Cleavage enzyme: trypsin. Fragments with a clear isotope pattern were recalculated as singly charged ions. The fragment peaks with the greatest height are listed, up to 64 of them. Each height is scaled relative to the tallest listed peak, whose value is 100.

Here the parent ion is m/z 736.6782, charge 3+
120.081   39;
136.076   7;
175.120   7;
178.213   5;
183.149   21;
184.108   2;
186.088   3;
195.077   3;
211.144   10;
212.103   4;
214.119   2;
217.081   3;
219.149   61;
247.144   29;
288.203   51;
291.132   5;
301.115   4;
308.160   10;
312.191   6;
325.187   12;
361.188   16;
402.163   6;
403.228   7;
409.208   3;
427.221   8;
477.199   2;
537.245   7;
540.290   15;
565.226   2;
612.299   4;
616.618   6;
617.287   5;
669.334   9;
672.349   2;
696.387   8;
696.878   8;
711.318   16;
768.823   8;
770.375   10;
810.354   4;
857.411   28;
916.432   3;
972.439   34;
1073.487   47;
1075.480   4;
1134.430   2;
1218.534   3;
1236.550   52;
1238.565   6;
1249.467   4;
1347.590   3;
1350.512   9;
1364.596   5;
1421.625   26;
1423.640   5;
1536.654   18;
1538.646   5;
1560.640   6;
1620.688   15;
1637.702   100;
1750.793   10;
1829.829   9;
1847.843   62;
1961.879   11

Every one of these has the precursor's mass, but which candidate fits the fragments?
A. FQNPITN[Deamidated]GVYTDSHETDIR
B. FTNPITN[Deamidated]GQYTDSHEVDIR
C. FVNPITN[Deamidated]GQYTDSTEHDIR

The peptide is FVNPITN[Deamidated]GQYTDSTEHDIR (C). Matched ions (b and y): 9 for A, 4 for B and 22 for C.

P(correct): 99%
Fragment assignments:
120.081 → imm. F
136.076 → imm. Y
175.120 → y1
183.149 → PI-CO internal
184.108 → NP-CO internal
186.088 → GQ internal
211.144 → PI internal
212.103 → NP internal
214.119 → VN internal
217.081 → TN[Deamidated] internal
219.149 → a2
247.144 → b2
288.203 → y2
301.115 → N[Deamidated]GQ internal
312.191 → PIT internal
325.187 → NPI internal
361.188 → b3
402.163 → TN[Deamidated]GQ internal
403.228 → y3
427.221 → PITN[Deamidated] internal
537.245 → y9(2+)
540.290 → y4
612.299 → PITN[Deamidated]GQ internal
616.618 → y16(3+)
669.334 → y5
711.318 → y12(2+)
768.823 → y13(2+)
770.375 → y6
810.354 → y14-H2O(2+)
857.411 → y7
972.439 → y8
1073.487 → y9
1218.534 → y10-H2O
1236.550 → y10
1347.590 → y11-NH3
1364.596 → y11
1421.625 → y12
1536.654 → y13
1620.688 → y14-NH3
1637.702 → y14
1750.793 → y15
1829.829 → y16-H2O
1847.843 → y16
1961.879 → y17